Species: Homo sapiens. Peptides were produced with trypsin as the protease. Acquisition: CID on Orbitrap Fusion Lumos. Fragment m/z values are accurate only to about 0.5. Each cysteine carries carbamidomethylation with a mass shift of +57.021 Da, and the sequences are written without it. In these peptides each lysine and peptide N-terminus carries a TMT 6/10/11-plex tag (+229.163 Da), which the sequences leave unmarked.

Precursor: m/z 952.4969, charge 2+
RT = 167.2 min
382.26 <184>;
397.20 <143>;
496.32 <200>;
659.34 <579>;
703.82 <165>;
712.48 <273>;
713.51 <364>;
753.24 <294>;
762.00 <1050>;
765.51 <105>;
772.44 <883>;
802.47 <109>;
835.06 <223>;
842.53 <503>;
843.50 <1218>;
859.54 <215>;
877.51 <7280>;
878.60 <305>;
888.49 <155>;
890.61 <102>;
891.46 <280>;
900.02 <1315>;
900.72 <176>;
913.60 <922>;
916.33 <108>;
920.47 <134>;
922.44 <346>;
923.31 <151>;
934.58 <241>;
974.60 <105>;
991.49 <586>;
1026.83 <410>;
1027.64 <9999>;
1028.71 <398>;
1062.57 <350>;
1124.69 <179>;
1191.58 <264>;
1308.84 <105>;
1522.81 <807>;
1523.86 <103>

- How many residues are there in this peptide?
  15 residues in total.

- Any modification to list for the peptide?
  None to report.

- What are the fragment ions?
  1027.64,b7
877.51,y8
913.60,b6
772.44,y14-18^2
1522.81,b12
991.49,y9
842.53,b5
1028.71,b7 iso1
713.51,b4
1062.57,y10
878.60,y8 iso1
1191.58,y11
859.54,y8-18
382.26,y3
1124.69,b8
1308.84,b10
1523.86,b12 iso1

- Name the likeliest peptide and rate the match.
    LQELEANPPSDVYLS 99%

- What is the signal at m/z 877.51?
  At m/z 877.51 the ion is y8, which denotes the last 8 residues (PPSDVYLS), charge 1+.

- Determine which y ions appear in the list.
  y3, y8, y9, y10 and y11.